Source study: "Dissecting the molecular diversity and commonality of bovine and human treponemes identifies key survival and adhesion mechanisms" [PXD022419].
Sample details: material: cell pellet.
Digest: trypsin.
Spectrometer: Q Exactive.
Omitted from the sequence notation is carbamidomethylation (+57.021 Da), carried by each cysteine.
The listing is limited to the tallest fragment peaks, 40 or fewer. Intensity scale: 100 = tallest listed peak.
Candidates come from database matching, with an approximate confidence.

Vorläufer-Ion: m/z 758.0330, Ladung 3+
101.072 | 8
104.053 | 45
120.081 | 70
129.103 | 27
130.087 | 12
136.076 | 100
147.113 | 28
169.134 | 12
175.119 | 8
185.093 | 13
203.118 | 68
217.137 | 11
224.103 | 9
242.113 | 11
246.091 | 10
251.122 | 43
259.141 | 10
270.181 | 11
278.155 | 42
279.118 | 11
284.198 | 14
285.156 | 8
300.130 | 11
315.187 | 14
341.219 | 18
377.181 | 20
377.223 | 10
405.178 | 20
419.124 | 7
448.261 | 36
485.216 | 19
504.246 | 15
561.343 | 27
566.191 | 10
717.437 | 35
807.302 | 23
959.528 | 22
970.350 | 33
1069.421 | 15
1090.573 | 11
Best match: FMDGDPSGYVLMNQGVIAVMK, confident, 99%
Monoisotopic mass: 2271.0738 Da
Precursor error: +1.5 ppm
Cleavages seen: 13 of 20
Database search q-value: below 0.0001
Protein: Probable sugar-binding periplasmic protein (HMPREF9195_00152, A0AA87NSF0)
Position in protein: 378-398
Precursor neutral mass: 2271.077 Da
Stretches of unproven order: F1-M2, D3-D5, P6-G8, N13-Q14, G15-V16
Matched peaks:
101.072 | 8 (Imm-Q)
104.053 | 45 (Imm-M)
120.081 | 70 (Imm-F)
129.103 | 27 (y1-H2O)
130.087 | 12 (y1-NH3)
136.076 | 100 (Imm-Y)
147.113 | 28 (y1)
169.134 | 12 (?)
175.119 | 8 (?)
185.093 | 13 (internal PS)
203.118 | 68 (?)
217.137 | 11 (?)
224.103 | 9 (internal PSG-H2O)
242.113 | 11 (internal PSG)
246.091 | 10 (internal MN)
251.122 | 43 (a2)
259.141 | 10 (?)
270.181 | 11 (internal GVI)
278.155 | 42 (y2)
279.118 | 11 (b2)
284.198 | 14 (internal VIA)
285.156 | 8 (internal QGV)
300.130 | 11 (internal NQG)
315.187 | 14 (?)
341.219 | 18 (internal GVIA)
377.181 | 20 (?)
377.223 | 10 (y3)
405.178 | 20 (internal PSGY)
419.124 | 7 (internal MDGD)
448.261 | 36 (y4)
485.216 | 19 (?)
504.246 | 15 (internal PSGYV)
561.343 | 27 (y5)
566.191 | 10 (b5)
717.437 | 35 (y7)
807.302 | 23 (b8)
959.528 | 22 (y9)
970.350 | 33 (b9)
1069.421 | 15 (b10)
1090.573 | 11 (y10)